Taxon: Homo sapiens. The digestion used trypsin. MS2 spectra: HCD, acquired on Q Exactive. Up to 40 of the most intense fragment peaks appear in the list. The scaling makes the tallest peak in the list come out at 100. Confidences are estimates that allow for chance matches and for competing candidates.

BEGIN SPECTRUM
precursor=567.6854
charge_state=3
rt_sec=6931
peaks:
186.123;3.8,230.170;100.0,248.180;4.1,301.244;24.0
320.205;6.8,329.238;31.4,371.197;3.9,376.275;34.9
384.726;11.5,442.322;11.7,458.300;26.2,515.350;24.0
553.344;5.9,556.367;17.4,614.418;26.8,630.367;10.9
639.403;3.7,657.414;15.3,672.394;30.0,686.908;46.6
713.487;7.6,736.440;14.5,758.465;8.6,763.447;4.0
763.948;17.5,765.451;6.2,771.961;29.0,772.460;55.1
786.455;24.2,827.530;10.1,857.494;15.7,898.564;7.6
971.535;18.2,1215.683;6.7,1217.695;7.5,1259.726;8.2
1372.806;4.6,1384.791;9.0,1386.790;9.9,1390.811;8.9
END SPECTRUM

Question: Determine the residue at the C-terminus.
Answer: K (lysine).

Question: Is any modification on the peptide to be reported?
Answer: Yes - a TMT 6/10/11-plex tag on the N-terminus and a TMT 6/10/11-plex tag on K11.

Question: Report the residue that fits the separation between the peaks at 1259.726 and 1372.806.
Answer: Measured gap 113.080 versus residue mass 113.084: a match to leucine or isoleucine (L/I).

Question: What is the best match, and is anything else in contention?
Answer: [+229.1629]-VLNTEANVVRK[+229.1629]
Reliability: 99%

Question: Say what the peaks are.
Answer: 376.28 -> y1; 458.30 -> y6^2; 1259.73 -> y9; 630.37 -> y9^2; 1372.81 -> y10; 686.91 -> y10^2; 329.24 -> b1; 442.32 -> b2; 556.37 -> b3; 657.41 -> b4; 786.46 -> b5; 857.49 -> b6; 971.54 -> b7; 515.35 -> y2-NH3; 614.42 -> y3-NH3; 713.49 -> y4-NH3; 827.53 -> y5-NH3; 898.56 -> y6-NH3; 639.40 -> b4-H2O; 301.24 -> a1; 758.47 -> a5; 230.17 -> tag ion

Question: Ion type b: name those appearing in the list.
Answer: b1, b2, b3, b4, b5, b6 and b7.

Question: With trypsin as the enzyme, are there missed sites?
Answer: It contains 1, located after R10.

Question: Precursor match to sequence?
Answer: Theoretical m/z = 567.6856, thus error = -0.4 ppm.

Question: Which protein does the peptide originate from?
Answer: Sulfhydryl oxidase 1 (QSOX1, O00391), residues 218 to 228.